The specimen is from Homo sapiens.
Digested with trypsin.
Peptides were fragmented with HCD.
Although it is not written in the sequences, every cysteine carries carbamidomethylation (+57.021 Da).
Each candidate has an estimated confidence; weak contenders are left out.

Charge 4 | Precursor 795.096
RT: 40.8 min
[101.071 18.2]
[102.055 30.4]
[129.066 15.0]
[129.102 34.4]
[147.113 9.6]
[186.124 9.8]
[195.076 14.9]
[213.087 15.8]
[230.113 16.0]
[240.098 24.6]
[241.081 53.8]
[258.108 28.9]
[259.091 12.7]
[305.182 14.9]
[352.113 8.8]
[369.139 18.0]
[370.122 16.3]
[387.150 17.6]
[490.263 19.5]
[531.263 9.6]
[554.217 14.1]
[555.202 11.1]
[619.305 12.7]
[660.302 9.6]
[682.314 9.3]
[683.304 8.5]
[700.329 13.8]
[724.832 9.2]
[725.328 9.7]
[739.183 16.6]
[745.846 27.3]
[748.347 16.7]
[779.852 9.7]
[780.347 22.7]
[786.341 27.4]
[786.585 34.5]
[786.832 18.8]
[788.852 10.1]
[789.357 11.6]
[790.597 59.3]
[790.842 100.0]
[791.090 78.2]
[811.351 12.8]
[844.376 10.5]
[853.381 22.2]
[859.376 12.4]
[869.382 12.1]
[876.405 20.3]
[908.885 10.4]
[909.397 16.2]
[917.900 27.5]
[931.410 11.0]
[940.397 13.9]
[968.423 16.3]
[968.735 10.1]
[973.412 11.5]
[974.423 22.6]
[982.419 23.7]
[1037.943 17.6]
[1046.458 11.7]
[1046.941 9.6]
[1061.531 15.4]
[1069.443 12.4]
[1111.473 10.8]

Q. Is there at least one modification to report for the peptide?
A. Negative.

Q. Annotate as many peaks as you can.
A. y_1 at 147.113 | y_3 at 305.182 | y_5 at 490.263 | y_6 at 619.305 | y_7 at 748.347 | y_8 at 876.405 | y_10 at 1061.531 | y_10^2 at 531.263 | y_12^2 at 660.302 | y_13^2 at 724.832 | y_14^2 at 788.852 | y_15^2 at 853.381 | y_16^2 at 917.900 | y_17^2 at 982.419 | y_18^2 at 1046.458 | y_22^3 at 869.382 | b_2 at 258.108 | b_3 at 387.150 | b_6 at 700.329 | y_1-18 at 129.102 | y_8-17 at 859.376 | y_14-18^2 at 779.852 | y_14-17^2 at 780.347 | y_15-18^2 at 844.376 | y_16-18^2 at 908.885 | y_16-17^2 at 909.397 | y_17-18^2 at 973.412 | y_18-17^2 at 1037.943 | b_2-18 at 240.098 | b_2-17 at 241.081 | b_3-18 at 369.139 | b_3-17 at 370.122 | b_5-18 at 554.217 | b_5-17 at 555.202 | b_6-18 at 682.314 | b_6-17 at 683.304 | b_7-17 at 811.351 | b_8-17 at 940.397 | b_9-17 at 1069.443 | a_1 at 101.071 | a_2 at 230.113 | precursor-18^4 at 790.597 | precursor-17^4 at 790.842 | GK internal at 186.124 | EE internal at 259.091 | imm(E) at 102.055 | y_13^2 iso1 at 725.328 | y_14^2 iso1 at 789.357 | precursor-17^4 iso1 at 791.090

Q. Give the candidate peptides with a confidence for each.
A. QEEGQKQEEQEEEQEEEGKQEEGQGTK
Certainty: 0.99

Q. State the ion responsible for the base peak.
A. That's precursor-17^4 at m/z 790.842, in other words the whole peptide after loss of ammonia.

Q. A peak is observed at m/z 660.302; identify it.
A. Ion y_12^2 is the peak at m/z 660.302: the last 12 residues (EEGKQEEGQGTK), charge 2+.

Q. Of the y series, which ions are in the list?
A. y1, y3, y5, y6, y7, y8, y10, y12, y13, y14, y15, y16, y17, y18 and y22.